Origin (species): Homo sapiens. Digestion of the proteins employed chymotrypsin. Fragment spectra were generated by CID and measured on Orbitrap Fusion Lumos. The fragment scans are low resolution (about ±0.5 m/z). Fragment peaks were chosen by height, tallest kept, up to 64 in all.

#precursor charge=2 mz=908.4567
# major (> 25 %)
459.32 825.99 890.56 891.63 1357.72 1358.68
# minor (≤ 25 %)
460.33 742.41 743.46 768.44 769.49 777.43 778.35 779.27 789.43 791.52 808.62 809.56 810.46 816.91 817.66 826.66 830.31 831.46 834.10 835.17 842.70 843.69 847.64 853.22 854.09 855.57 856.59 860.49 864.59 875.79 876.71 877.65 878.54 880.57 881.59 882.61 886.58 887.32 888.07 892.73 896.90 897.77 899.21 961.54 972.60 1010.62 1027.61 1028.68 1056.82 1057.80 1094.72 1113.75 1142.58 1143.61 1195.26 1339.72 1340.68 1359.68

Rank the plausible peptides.
ERLDLDLTADSQPPVF
Confidence: very high, 99%

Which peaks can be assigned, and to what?
* 459.32 = y4
* 789.43 = y7
* 860.49 = y8
* 961.54 = y9
* 742.41 = b6
* 855.57 = b7
* 1027.61 = b9
* 1142.58 = b10
* 1357.72 = b12
* 825.99 = b15 2+
* 1010.62 = b9-NH3
* 1339.72 = b12-H2O
* 460.33 = y4 iso1
* 856.59 = b7 iso1
* 1028.68 = b9 iso1
* 1143.61 = b10 iso1
* 1358.68 = b12 iso1

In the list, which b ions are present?
b6, b7, b9, b10, b12 and b15.